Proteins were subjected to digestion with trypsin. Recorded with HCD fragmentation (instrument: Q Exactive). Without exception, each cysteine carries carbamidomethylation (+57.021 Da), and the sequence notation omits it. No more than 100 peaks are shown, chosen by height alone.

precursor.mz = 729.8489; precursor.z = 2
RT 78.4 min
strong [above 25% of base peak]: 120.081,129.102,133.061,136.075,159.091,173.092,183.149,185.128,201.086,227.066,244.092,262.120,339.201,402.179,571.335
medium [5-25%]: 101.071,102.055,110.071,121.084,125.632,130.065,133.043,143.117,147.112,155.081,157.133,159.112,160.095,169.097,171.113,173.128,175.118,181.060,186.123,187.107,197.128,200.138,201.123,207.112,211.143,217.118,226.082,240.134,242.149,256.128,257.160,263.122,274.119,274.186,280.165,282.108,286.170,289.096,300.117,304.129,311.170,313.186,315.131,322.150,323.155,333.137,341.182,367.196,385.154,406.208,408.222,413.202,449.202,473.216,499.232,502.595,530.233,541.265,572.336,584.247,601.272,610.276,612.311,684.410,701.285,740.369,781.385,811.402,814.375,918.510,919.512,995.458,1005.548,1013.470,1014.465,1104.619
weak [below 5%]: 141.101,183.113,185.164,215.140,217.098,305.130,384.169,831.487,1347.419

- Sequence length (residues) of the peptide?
  Residues: 13.

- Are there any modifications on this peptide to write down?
  Negative.

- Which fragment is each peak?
  133.061 [y1+ +N]; 333.137 [y3+ +AE]; 300.117 [b3+ +DSP]; 413.202 [b4+ +I]; 541.265 [b5+ +Q]; 701.285 [b6+ +C]; 814.375 [b7+ +I]; 1013.470 [b9+ +QA]; 244.092 [y2-H2O+]; 315.131 [y3-H2O+]; 282.108 [b3-H2O+]; 995.458 [b9-H2O+]; 101.071 [Imm-Q]; 102.055 [Imm-E]; 133.043 [Imm-C(cam)]; 1014.465 [b9+ isotope]

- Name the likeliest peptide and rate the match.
  1. DSPIQCIQAIAEN (prob. 99%)

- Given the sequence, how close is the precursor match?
  Theory gives m/z 729.8483; the error is then +0.8 ppm.

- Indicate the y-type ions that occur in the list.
  y1 and y3.